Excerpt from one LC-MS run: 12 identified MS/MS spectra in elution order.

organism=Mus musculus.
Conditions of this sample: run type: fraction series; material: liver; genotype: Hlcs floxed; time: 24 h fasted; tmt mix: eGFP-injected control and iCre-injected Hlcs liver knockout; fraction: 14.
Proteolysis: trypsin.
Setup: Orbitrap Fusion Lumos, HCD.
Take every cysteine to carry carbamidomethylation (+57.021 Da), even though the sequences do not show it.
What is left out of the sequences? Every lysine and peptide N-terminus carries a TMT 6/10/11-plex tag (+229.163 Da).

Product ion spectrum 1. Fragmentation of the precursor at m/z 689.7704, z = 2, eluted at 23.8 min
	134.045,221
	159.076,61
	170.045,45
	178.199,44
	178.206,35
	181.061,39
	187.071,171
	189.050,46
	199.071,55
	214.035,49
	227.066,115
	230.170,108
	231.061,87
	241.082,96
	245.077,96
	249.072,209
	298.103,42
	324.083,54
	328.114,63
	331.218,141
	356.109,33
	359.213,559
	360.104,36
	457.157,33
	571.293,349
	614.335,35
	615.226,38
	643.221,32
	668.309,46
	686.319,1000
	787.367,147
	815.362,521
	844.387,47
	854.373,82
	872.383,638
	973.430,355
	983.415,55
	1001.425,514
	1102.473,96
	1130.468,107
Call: EPDDEGEEDD
Assignment confidence: confident
PTMs: only the fixed ones
Molecular formula: C51[13C]4H80N11[15N]O29
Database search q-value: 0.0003
Fragment matches: y1 (134.045); internal EG-28 (159.076); internal EG (187.071); internal DE-18 (227.066); intact tag (230.170); y2-18 (231.061); internal DE (245.077); y2 (249.072); internal PDD (328.114); a1 (331.218); b1 (359.213); y3-18 (360.104); internal PDDE (457.157); b3 (571.293); internal PDDEGE (643.221); b4-18 (668.309); b4 (686.319); a5 (787.367); b5 (815.362); a6 (844.387); b6-18 (854.373); b6 (872.383); a7 (973.430); b7-18 (983.415); b7 (1001.425); a8 (1102.473); b8 (1130.468)

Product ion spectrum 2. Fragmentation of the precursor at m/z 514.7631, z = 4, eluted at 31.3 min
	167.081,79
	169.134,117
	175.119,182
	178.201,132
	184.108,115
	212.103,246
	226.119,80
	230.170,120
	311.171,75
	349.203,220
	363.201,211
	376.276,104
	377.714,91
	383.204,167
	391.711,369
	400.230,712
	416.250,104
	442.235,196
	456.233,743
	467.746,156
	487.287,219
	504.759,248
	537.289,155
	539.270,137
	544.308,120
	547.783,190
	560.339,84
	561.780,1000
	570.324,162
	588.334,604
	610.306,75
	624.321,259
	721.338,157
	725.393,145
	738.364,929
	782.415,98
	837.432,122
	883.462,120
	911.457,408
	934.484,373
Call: WATHGEPNPVNSHPQR
Assignment confidence: confident
PTMs: only the fixed ones
Molecular formula: C87[13C]4H135N28[15N]O26
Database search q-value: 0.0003
Fragment matches: y1 (175.119); internal PN-28 (184.108); internal PN (212.103); internal PQ (226.119); intact tag (230.170); internal NPV (311.171); b4(2+) (363.201); y3-17 (383.204); b5(2+) (391.711); y3 (400.230); b1 (416.250); b6(2+) (456.233); y8(2+) (467.746); b2 (487.287); b7(2+) (504.759); y4 (537.289); a3 (560.339); b8(2+) (561.780); b3-18 (570.324); b3 (588.334); b9(2+) (610.306); y5 (624.321); y6-17 (721.338); b4 (725.393); y6 (738.364); b5 (782.415); y7 (837.432); a6 (883.462); b6 (911.457); y8 (934.484)

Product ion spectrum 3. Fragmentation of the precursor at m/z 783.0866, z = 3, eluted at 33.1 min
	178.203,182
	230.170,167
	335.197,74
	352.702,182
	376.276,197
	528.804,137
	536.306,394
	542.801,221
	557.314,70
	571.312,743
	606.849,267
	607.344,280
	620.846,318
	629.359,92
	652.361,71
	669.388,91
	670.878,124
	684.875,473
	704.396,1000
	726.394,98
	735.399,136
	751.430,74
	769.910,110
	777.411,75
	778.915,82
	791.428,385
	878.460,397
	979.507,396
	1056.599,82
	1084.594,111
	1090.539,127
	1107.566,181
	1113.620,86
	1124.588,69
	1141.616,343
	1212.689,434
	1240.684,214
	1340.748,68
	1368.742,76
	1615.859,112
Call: RGPEVTSQGVQTSSPACK
Assignment confidence: confident
PTMs: only the fixed ones
Molecular formula: C92[13C]8H169N27[15N]2O33S
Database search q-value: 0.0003
Fragment matches: intact tag (230.170); b4(2+) (335.197); y4(2+) (352.702); y1 (376.276); y2 (536.306); b8(2+) (542.801); b9(2+) (571.312); y3 (607.344); b10(2+) (620.846); b4-17 (652.361); b4 (669.388); b11(2+) (684.875); y4 (704.396); b12-18(2+) (726.394); b12(2+) (735.399); b5-17 (751.430); b13-18(2+) (769.910); precursor-17(3+) (777.411); b13(2+) (778.915); y5 (791.428); y6 (878.460); y7 (979.507); a8 (1056.599); b8 (1084.594); y8-17 (1090.539); y8 (1107.566); a9 (1113.620); b9-17 (1124.588); b9 (1141.616); a10 (1212.689); b10 (1240.684); a11 (1340.748); b11 (1368.742)

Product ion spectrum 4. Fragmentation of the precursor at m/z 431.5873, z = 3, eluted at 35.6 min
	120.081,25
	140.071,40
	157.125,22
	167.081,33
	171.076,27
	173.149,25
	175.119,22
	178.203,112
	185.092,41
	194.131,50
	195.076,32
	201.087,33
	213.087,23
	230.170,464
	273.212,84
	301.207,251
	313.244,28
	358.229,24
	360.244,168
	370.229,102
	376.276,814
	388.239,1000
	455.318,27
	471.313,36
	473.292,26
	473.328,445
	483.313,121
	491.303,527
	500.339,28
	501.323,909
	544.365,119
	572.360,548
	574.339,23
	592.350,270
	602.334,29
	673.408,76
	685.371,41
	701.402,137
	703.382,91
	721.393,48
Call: ASLAETDK
Assignment confidence: confident
PTMs: only the fixed ones
Molecular formula: C50[13C]8H99N11[15N]2O19
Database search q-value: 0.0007
Fragment matches: internal AE (201.087); intact tag (230.170); a1 (273.212); b1 (301.207); a2 (360.244); b2-18 (370.229); y1 (376.276); b2 (388.239); y2-18 (473.292); a3 (473.328); b3-18 (483.313); y2 (491.303); b3 (501.323); a4 (544.365); b4 (572.360); y3-18 (574.339); y3 (592.350); a5 (673.408); b5 (701.402); y4-18 (703.382); y4 (721.393)

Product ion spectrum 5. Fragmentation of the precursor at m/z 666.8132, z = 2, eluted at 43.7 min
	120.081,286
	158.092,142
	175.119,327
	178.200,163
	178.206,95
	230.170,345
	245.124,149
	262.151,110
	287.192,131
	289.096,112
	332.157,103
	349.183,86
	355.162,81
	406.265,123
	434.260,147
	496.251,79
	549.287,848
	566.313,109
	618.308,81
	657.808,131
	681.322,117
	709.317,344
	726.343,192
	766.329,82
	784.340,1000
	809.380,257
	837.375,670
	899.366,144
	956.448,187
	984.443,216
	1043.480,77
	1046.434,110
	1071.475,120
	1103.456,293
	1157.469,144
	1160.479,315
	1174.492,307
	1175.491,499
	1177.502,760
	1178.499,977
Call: GFDCQFSSR
Assignment confidence: confident
PTMs: only the fixed ones
Molecular formula: C54[13C]4H86N15[15N]O18S
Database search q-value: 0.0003
Fragment matches: immonium F (120.081); y1-17 (158.092); y1 (175.119); intact tag (230.170); y2-17 (245.124); y2 (262.151); b1 (287.192); internal CQ (289.096); y3-17 (332.157); y3 (349.183); a2 (406.265); b2 (434.260); y4 (496.251); b3 (549.287); precursor-18(2+) (657.808); a4 (681.322); b4 (709.317); y6-18 (766.329); y6 (784.340); a5 (809.380); b5 (837.375); y7 (899.366); a6 (956.448); b6 (984.443); a7 (1043.480); y8 (1046.434); b7 (1071.475)

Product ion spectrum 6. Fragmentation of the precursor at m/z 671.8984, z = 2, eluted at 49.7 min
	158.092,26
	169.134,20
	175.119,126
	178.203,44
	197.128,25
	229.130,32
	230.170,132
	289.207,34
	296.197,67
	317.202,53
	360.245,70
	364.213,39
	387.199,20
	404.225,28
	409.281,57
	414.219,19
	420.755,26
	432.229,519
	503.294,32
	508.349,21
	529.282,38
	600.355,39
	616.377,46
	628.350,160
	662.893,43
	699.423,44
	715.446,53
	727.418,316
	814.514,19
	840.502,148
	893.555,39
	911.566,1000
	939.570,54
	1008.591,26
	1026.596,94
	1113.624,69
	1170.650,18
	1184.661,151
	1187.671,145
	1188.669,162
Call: SDPVVIVSAAR
Assignment confidence: confident
PTMs: only the fixed ones
Molecular formula: C56[13C]4H104N15[15N]O18
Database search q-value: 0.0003
Fragment matches: y1-17 (158.092); internal PV-28 (169.134); y1 (175.119); internal PV (197.128); y2-17 (229.130); intact tag (230.170); a1 (289.207); internal PVV (296.197); b1 (317.202); y4-17 (387.199); y4 (404.225); internal PVVI (409.281); b2-18 (414.219); b2 (432.229); y5 (503.294); internal PVVIV (508.349); b3 (529.282); a4 (600.355); y6 (616.377); b4 (628.350); precursor-18(2+) (662.893); a5 (699.423); y7 (715.446); b5 (727.418); y8 (814.514); b6 (840.502); y9-18 (893.555); y9 (911.566); b7 (939.570); b8-18 (1008.591); b8 (1026.596)

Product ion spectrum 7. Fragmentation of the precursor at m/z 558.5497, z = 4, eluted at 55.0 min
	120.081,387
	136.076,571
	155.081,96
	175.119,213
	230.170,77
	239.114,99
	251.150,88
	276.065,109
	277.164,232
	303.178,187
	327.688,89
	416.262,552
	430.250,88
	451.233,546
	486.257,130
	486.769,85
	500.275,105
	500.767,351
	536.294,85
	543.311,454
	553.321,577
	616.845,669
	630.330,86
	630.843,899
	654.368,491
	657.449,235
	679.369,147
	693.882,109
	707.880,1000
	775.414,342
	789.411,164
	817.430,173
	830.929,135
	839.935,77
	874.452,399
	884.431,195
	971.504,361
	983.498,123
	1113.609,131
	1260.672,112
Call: AEAERDVLFPGYTHLQR
Assignment confidence: confident
PTMs: only the fixed ones
Molecular formula: C97[13C]4H156N27[15N]O29
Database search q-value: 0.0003
Fragment matches: immonium F (120.081); immonium Y (136.076); internal PG (155.081); y1 (175.119); intact tag (230.170); internal TH (239.114); internal HL (251.150); y4(2+) (277.164); y2 (303.178); y5(2+) (327.688); y3 (416.262); b2 (430.250); b6(2+) (451.233); y8(2+) (486.257); b7(2+) (500.767); y4-17 (536.294); y4 (553.321); b4 (630.330); b9(2+) (630.843); y5 (654.368); b10(2+) (679.369); b11(2+) (707.880); b12(2+) (789.411); y6 (817.430); b13-18(2+) (830.929); b13(2+) (839.935); y7 (874.452); b6-17 (884.431); y8 (971.504); b7-17 (983.498); b8 (1113.609); b9 (1260.672)

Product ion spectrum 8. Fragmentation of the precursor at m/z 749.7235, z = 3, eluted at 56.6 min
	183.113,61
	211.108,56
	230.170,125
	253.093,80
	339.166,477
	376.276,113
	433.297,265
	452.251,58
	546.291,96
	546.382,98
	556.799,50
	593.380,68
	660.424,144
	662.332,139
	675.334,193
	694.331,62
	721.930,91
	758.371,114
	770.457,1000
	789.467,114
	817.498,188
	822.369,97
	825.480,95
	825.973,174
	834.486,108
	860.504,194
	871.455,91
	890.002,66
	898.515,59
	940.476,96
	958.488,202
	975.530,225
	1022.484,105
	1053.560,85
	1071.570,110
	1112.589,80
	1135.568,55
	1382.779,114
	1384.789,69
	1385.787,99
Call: CGVEM[+15.9949]LSLHDAENIGK
Assignment confidence: confident
PTMs: oxidation on M5
Molecular formula: C89[13C]8H161N23[15N]2O31S2
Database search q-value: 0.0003
Fragment matches: intact tag (230.170); y1 (376.276); y2 (433.297); b3 (546.291); y3 (546.382); y8(2+) (556.799); y4 (660.424); b4 (675.334); b10(2+) (694.331); b5-64 (758.371); y5 (789.467); b5 (822.369); y6 (860.504); b6-64 (871.455); b7-64 (958.488); y7 (975.530); b7 (1022.484); b8-64 (1071.570); y8 (1112.589); b8 (1135.568)

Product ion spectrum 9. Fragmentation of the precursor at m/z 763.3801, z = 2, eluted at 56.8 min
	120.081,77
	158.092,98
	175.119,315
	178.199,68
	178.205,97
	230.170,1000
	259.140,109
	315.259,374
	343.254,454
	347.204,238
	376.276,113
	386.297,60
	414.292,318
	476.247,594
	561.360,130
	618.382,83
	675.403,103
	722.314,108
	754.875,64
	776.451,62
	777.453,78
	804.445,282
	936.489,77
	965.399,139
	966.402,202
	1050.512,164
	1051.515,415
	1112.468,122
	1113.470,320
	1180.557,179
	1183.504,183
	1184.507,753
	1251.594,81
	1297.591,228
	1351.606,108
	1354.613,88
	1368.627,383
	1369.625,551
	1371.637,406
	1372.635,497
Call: IAFGGEMDEATR
Assignment confidence: confident
PTMs: only the fixed ones
Molecular formula: C62[13C]4H105N16[15N]O22S
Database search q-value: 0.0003
Fragment matches: immonium F (120.081); y1-17 (158.092); y1 (175.119); intact tag (230.170); y2-17 (259.140); a1 (315.259); b1 (343.254); y3 (347.204); a2 (386.297); b2 (414.292); y4 (476.247); b3 (561.360); b4 (618.382); b5 (675.403); y6 (722.314); a6 (776.451); b6 (804.445); y9 (965.399); b8 (1050.512); y10 (1112.468); y11 (1183.504)

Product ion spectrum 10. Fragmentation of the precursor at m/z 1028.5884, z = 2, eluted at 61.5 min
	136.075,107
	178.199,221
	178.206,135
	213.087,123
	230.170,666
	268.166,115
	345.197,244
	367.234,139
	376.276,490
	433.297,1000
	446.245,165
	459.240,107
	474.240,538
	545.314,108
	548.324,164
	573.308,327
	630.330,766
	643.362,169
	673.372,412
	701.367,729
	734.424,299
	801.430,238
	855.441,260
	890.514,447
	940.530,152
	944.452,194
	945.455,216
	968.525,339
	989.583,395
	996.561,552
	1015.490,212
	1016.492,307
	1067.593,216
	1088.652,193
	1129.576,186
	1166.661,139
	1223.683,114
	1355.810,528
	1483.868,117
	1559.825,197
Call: DEVGAPGIVVGVSVDGK
Assignment confidence: confident
PTMs: only the fixed ones
Molecular formula: C85[13C]8H156N20[15N]2O29
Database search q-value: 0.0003
Fragment matches: intact tag (230.170); internal PGI (268.166); b1 (345.197); internal PGIV (367.234); y1 (376.276); y2 (433.297); a2 (446.245); b2 (474.240); a3 (545.314); y3 (548.324); b3 (573.308); b4 (630.330); a5 (673.372); b5 (701.367); y5 (734.424); b7 (855.441); y7 (890.514); a8 (940.530); b8 (968.525); y8 (989.583); b9 (1067.593); y9 (1088.652); b10 (1166.661); b11 (1223.683); y12 (1355.810); y14 (1483.868)

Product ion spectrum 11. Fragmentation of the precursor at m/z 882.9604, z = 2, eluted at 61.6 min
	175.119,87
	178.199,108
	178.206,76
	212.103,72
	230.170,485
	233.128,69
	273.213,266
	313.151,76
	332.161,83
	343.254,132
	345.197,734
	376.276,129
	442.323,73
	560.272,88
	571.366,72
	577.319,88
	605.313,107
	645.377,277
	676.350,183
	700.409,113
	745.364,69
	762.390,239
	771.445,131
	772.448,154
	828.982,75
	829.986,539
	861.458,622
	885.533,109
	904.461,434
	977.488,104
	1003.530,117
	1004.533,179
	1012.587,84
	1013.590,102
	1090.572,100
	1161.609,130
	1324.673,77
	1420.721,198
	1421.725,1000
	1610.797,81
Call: DPYALDVPNTAFGR
Assignment confidence: fairly confident
PTMs: only the fixed ones
Molecular formula: C77[13C]4H122N19[15N]O24
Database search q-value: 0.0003
Fragment matches: y1 (175.119); intact tag (230.170); internal PNT (313.151); internal PYA (332.161); b1 (345.197); internal PYALD (560.272); a3 (577.319); b3 (605.313); b4 (676.350); y7-17 (745.364); y7 (762.390); y8 (861.458); b6 (904.461); b7 (1003.530); y13 (1420.721)

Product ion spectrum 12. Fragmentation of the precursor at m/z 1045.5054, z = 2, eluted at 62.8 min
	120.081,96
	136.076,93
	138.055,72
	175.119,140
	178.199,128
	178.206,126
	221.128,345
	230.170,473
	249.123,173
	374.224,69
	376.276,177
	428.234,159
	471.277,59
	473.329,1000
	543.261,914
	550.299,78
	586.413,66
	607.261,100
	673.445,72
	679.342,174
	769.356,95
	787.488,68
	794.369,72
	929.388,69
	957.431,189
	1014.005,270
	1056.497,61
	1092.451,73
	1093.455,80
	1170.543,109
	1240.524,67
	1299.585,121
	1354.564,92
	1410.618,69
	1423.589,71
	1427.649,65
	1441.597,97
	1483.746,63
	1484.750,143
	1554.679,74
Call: M[+15.9949]DDPECYFNSLPK
Assignment confidence: confident
PTMs: oxidation on M1
Molecular formula: C86[13C]8H142N18[15N]2O29S2
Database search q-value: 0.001
Fragment matches: immonium F (120.081); immonium Y (136.076); intact tag (230.170); y1 (376.276); b2-64 (428.234); y2 (473.329); b3-64 (543.261); y3 (586.413); b3 (607.261); y4 (673.445); b5-64 (769.356); y5 (787.488); b6-64 (929.388); b7-64 (1092.451); b7-64 iso1 (1093.455); y10 (1483.746)